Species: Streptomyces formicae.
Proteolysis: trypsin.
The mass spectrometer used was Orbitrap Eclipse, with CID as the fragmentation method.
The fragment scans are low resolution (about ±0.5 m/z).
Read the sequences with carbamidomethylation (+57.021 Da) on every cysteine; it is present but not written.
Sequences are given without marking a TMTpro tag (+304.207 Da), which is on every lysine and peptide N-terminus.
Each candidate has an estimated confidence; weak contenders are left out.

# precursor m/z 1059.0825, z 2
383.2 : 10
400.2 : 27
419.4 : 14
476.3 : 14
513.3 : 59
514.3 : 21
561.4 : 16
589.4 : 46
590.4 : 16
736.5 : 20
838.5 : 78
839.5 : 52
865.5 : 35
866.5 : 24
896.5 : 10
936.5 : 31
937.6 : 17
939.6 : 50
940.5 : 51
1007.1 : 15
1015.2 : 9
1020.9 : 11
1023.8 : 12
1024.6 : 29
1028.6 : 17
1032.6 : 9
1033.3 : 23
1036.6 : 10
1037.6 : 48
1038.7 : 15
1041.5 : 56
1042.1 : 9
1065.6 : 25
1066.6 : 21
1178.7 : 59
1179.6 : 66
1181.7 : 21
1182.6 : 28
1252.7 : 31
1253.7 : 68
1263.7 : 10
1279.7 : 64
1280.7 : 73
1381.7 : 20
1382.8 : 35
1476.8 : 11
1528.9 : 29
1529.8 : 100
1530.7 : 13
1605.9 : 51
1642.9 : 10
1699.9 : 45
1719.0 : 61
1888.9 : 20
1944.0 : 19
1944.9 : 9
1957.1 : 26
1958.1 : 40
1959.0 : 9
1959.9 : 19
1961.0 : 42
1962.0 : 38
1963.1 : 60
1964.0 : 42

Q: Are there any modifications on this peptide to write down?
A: No, none.

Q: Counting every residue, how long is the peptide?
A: Residues: 16.

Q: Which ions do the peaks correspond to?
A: 383.2 (y3-NH3) | 400.2 (y3) | 419.4 (b1) | 476.3 (b2) | 513.3 (y4) | 514.3 (y4 isotope) | 561.4 (a3) | 589.4 (b3) | 590.4 (b3 isotope) | 736.5 (b4) | 838.5 (y7) | 839.5 (y7 isotope) | 865.5 (b5) | 866.5 (b5 isotope) | 936.5 (b6) | 937.6 (b6 isotope) | 939.6 (y8) | 1037.6 (a7) | 1065.6 (b7) | 1066.6 (b7 isotope) | 1178.7 (b8) | 1181.7 (y10) | 1252.7 (y11) | 1279.7 (b9) | 1381.7 (y12) | 1528.9 (y13) | 1699.9 (b13-H2O)

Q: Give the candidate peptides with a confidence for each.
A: NGIFEAEITPVEIPQR [0.99]

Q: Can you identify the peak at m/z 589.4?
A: m/z 589.4, ion b3, the first 3 residues (NGI), charge 1+.